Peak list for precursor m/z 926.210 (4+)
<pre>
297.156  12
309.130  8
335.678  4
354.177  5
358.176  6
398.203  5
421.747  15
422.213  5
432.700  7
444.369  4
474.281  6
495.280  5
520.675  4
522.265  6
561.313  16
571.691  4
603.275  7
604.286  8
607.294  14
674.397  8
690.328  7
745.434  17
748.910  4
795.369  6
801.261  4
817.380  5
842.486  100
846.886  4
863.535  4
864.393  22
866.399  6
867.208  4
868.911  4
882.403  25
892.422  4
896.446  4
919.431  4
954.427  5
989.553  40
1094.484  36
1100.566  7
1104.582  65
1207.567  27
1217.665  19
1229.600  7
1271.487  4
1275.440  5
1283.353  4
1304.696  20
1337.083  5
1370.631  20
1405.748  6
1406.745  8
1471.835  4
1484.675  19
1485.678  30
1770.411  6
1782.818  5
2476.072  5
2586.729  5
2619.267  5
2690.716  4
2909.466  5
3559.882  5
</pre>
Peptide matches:
- [+57.0215]-HNIGQTSSPDIYNPQAGSVTTATSLDFPALSWLR, tentative
- H[+57.0215]NIGQTSSPDIYNPQAGSVTTATSLDFPALSWLR, speculative
Too few site-determining ions to place the modification firmly.
Neutral mass: 3700.811 Da
Labelled peaks for the first candidate: internal PQA at 297.16; b2 at 309.13; internal PQAG at 354.18; y7^2+ at 421.75; b3 at 422.21; b8-H2O^2+ at 432.70; y3 at 474.28; y8^2+ at 495.28; y4 at 561.31; internal PDIYN at 603.28; b11^2+ at 604.29; b5 at 607.29; y5 at 674.40; b6-H2O at 690.33; y6 at 745.43; b7 at 795.37; y7 at 842.49; b15-NH3^2+ at 846.89; b8-H2O at 864.39; b8 at 882.40; b17^2+ at 919.43; b18-NH3^2+ at 954.43; y8 at 989.55; b10 at 1094.48; y21-H2O^2+ at 1100.57; y9 at 1104.58; b11 at 1207.57; y10 at 1217.67; y11 at 1304.70; b12 at 1370.63; y12 at 1405.75; y12 13C at 1406.75; b13 at 1484.68; b13 13C at 1485.68

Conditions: The biological source of the sample is Glycine max. The sample: material: seed (soy ingredient); extract: Tris-HCl urea DTT PVPP buffer, tryptic digest. Digested with trypsin. Instrument: Q Exactive; fragmentation: HCD.